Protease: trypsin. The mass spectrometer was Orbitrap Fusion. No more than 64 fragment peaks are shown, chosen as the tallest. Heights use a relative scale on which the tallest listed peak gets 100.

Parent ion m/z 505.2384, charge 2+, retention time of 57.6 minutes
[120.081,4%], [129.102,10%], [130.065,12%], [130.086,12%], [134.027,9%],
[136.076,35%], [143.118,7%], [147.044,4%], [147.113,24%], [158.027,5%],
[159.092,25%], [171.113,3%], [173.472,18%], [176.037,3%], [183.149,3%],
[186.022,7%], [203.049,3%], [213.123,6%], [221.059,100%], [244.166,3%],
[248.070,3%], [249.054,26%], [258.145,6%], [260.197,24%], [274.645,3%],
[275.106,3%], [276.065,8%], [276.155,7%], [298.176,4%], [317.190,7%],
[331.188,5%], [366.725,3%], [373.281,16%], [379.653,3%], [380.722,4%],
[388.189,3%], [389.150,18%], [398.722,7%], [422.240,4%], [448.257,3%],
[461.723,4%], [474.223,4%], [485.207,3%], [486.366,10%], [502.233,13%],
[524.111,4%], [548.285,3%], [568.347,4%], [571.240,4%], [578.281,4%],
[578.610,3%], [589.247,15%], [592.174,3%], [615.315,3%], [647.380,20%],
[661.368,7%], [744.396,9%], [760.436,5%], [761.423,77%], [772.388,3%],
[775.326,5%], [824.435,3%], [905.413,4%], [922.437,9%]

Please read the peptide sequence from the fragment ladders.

A neutral mass of 1008.462 Da follows from the precursor at m/z 505.2384 with charge 2+.

For the y series, read from the C-terminus and start from water plus a proton (19.018):
y1 147.113: +128.095 = K
y2 260.197: +113.084 = L/I
y3 373.281: +113.084 = L/I
y4 486.366: +113.085 = L/I
y5 647.380: +161.014 = C(+58.01)
y6 761.423: +114.043 = N
y7 922.437: +161.014 = C(+58.01)
What is left from the last y ion to MH+: 87.03 = S

The b-ion series, read from the N-terminus, with a start of 1.007 (one proton):
b2 249.054: +248.047 = a gap (could be C(+58.01) + S, in either order)
b4 524.111: +275.057 = a gap (could be C(+58.01) + N, in either order)

It matches SC(cm)NC(cm)LLLK, which is 1008.462 Da by calculation. Telling L from I takes more than these masses.

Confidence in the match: very strong
Fragment assignments:
129.102 → y1-H2O
130.086 → y1-NH3
147.113 → y1
221.059 → a2
248.070 → int(C(cm)N-CO)
249.054 → b2
260.197 → y2
275.106 → int(C(cm)L)
276.065 → int(C(cm)N)
373.281 → y3
388.189 → int(C(cm)LL)
389.150 → int(NC(cm)L)
461.723 → y7(2+)
486.366 → y4
502.233 → int(NC(cm)LL)
524.111 → b4
647.380 → y5
744.396 → y6-NH3
761.423 → y6
905.413 → y7-NH3
922.437 → y7